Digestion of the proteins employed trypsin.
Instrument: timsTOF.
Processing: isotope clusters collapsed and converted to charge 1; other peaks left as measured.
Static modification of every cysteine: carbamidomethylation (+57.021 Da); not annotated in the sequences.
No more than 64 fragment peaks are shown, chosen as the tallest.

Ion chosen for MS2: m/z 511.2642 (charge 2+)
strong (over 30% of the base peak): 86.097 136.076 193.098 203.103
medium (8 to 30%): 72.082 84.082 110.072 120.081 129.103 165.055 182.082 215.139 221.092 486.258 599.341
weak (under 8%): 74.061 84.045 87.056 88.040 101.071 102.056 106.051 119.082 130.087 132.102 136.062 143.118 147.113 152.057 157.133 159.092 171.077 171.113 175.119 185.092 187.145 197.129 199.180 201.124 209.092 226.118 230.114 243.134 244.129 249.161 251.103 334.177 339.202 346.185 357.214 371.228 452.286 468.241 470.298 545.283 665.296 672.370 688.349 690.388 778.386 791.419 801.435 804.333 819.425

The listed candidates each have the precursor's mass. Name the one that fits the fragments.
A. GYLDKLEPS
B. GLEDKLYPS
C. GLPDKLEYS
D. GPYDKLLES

A fits best.

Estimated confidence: 95%
Matched peaks:
imm L/I 86.097
a2 193.098
imm Y 136.076
y2 203.103
b2 221.092
imm K-NH3 84.082
DKLE internal 486.258
LE-CO internal 215.139
imm E-H2O 84.045
LE internal 243.134
DK internal 244.129
y7 801.435
y6 688.349
b7 819.425
LDK internal 357.214
imm E 102.056
b6-H2O 672.370
y1 106.051
LDKL internal 470.298
b6 690.388
KLE internal 371.228
y2-H2O 185.092
y1-H2O 88.040
b3 334.177